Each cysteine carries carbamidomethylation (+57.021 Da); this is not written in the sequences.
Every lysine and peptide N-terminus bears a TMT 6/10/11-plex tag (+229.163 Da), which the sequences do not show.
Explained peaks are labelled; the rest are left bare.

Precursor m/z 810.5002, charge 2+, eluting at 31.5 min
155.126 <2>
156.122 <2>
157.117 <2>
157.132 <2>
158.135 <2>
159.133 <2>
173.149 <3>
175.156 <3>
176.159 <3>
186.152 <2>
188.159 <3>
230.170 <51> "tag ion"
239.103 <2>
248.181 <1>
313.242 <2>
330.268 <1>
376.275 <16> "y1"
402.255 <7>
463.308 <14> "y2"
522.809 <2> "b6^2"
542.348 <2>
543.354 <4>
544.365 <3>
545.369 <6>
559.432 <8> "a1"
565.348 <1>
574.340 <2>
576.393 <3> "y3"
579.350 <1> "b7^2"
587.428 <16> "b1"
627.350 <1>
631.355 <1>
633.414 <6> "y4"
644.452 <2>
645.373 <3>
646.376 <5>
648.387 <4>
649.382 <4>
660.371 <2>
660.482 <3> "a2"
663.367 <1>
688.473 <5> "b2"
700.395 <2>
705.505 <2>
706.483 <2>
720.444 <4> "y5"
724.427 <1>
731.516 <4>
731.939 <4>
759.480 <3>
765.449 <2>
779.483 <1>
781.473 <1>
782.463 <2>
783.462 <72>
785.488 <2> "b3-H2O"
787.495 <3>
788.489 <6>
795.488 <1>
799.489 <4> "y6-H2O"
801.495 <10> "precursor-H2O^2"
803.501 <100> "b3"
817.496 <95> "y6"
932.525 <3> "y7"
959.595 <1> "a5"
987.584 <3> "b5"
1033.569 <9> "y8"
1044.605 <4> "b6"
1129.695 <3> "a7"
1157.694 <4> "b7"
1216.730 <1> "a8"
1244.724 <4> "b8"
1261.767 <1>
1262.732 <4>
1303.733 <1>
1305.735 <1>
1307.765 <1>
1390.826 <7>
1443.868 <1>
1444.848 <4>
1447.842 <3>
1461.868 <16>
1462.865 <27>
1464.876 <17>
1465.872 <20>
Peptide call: KTDPSGLSK [firm]
Chemical formula: C63[13C]12H129N14[15N]3O21; Monoisotopic mass: 1618.9863 Da; Precursor mass error: -0.3 ppm; Cleavages seen: 8 of 8; Observed mass: 1618.986 Da; Order not shown by the fragments: none

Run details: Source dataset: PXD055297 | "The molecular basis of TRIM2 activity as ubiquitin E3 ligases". Species in the dataset: Homo sapiens and Mus musculus. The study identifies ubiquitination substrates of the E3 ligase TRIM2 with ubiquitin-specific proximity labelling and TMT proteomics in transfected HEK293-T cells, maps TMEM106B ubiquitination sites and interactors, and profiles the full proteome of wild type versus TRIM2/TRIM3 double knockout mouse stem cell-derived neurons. Conditions of this sample: method: TMT isobaric labelling, high pH reversed-phase fractionation, nanoLC-MS/MS DDA; fraction: fraction 3. Digestion enzyme: trypsin. Fragmented using HCD.